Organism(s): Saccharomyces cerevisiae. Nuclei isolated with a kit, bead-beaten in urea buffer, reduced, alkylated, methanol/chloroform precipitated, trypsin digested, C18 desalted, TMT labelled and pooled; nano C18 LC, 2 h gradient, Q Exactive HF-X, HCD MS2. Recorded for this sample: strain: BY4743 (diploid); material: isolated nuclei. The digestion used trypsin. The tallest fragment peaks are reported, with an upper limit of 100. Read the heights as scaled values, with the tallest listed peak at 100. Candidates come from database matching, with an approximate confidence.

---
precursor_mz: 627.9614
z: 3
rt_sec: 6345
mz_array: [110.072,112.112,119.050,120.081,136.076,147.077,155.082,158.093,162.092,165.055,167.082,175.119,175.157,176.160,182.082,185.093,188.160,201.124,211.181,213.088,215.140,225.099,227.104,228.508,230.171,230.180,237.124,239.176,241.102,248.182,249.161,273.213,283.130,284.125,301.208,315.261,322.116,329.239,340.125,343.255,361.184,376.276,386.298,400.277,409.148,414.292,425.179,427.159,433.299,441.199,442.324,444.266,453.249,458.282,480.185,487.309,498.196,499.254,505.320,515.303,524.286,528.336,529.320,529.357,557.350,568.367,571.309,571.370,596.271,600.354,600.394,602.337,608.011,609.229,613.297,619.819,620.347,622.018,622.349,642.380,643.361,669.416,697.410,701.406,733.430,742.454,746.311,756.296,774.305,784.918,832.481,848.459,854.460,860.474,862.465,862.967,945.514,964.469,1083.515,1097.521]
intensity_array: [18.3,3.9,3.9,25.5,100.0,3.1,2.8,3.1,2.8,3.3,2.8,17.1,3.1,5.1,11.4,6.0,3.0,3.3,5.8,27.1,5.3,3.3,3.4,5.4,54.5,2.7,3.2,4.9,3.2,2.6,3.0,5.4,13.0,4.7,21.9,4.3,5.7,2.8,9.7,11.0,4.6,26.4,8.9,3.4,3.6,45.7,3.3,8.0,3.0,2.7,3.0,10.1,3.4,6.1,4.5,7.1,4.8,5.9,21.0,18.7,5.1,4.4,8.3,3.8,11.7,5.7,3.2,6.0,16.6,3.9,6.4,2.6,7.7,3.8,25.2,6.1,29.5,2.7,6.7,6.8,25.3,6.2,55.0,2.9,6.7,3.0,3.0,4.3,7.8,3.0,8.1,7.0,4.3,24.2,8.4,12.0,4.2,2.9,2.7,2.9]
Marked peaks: 376.28 -> y_1 +K(tmt) | 505.32 -> y_2 +E | 620.35 -> y_3 +D | 733.43 -> y_4 +I | 848.46 -> y_5 +D | 945.51 -> y_6 +P | 340.13 -> b_3 +DSH | 427.16 -> b_4 +S | 498.20 -> b_5 +A | 774.31 -> b_7 +EF | 487.31 -> y_2-H2O | 602.34 -> y_3-H2O | 619.82 -> y_8-NH3^2 | 322.12 -> b_3-H2O | 409.15 -> b_4-H2O | 480.19 -> b_5-H2O | 609.23 -> b_6-H2O | 756.30 -> b_7-H2O | 746.31 -> a_7 | 425.18 -> HSAE internal | 441.20 -> PDID internal | 110.07 -> Imm-H | 120.08 -> Imm-F | 136.08 -> Imm-Y | 230.17 -> cleaved tag
Candidates, best first: {"DSHSAEFYPDIDEK(tmt)": 0.99}
Precursor mass error: -0.4 ppm | Intensity explained: 38% | Bond coverage: 10 of 13 | Source protein: CTP synthase 1 (URA7, P28274) | Protein positions: 423-436 | Neutral mass: 1880.862 Da